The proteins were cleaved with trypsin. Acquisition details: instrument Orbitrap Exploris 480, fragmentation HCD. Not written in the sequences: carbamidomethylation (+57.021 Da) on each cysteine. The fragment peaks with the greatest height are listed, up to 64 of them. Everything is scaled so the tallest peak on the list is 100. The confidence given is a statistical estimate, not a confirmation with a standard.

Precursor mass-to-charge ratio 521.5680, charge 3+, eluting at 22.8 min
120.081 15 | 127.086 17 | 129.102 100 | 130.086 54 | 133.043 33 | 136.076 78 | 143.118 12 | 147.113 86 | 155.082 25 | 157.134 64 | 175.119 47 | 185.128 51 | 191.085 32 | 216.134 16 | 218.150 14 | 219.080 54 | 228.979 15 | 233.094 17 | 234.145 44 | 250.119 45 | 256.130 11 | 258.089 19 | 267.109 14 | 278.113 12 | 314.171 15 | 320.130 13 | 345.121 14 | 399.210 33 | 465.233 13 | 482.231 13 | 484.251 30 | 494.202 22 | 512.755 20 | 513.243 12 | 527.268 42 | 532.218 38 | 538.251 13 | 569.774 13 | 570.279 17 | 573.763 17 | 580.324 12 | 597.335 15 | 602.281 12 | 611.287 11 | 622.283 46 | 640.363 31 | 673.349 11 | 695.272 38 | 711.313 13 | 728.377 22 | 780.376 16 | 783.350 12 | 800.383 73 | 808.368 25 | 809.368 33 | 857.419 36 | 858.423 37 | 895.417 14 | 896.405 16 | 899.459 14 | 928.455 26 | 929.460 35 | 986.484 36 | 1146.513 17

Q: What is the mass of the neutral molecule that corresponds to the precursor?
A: Applying (m/z − 1.00728) × 3 yields 1561.682 Da.

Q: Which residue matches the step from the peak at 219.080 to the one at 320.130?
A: The residue mass of threonine (T) is 101.048, which matches the gap of 101.050.

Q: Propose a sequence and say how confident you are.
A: M(ox)ATPCSVCLQSHR, 99%

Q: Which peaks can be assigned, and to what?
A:
- 175.12: y1
- 399.21: y3
- 527.27: y4
- 800.38: y6
- 899.46: y7
- 986.48: y8
- 1146.51: y9
- 573.76: y9^2+
- 622.28: y10^2+
- 219.08: b2
- 320.13: b3
- 783.35: y6-17
- 155.08: b2-64
- 256.13: b3-64
- 191.09: a2
- 345.12: internal PCS
- 133.04: Imm-C(cam)

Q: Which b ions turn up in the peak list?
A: b2 and b3.

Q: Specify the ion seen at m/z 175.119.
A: Identity of m/z 175.119: y1 - the last residue (R), charge 1+.

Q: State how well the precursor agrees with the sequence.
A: Computed m/z 521.5673, giving +1.4 ppm error.

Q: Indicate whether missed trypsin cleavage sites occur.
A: There are none.